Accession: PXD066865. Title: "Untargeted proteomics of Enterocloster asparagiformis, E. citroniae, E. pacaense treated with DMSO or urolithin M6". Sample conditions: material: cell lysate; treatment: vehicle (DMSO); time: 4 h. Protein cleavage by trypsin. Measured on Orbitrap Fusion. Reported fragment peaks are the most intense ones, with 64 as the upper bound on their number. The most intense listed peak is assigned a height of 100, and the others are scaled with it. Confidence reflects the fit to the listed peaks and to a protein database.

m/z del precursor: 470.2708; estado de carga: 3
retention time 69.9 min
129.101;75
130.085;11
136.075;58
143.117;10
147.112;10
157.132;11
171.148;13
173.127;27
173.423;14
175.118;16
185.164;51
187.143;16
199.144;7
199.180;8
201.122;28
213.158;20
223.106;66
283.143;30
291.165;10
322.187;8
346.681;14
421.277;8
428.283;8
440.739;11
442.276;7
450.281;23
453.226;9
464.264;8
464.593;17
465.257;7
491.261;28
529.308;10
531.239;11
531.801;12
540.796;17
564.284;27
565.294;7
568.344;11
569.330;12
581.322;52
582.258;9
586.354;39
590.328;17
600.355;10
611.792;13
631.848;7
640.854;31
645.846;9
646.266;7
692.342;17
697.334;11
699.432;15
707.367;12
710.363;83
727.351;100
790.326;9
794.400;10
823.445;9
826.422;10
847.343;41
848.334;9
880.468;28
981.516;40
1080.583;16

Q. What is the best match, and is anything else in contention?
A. KTVVTGIEMFRK - 99%

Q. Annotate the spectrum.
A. 710.36 y_5, 129.10 y_1-H2O, 581.32 y_4, 981.52 y_8, 586.35 b_6, 640.85 y_11++, 491.26 y_8++, 201.12 TV internal, 880.47 y_7, 173.13 TV-CO internal, 450.28 y_3, 540.80 y_9++, 464.59 parent-NH3+++, 590.33 y_10++, 1080.58 y_9, 699.43 b_7, 346.68 y_5-H2O++, 171.15 VV-CO internal, 569.33 b_6-NH3, 440.74 y_7++, 568.34 b_6-H2O, 130.09 y_1-NH3, 147.11 y_1, 291.17 y_4++, 823.45 y_6, 428.28 b_4, 464.26 parent-H2O+++, 199.14 VV internal, 631.85 b_11++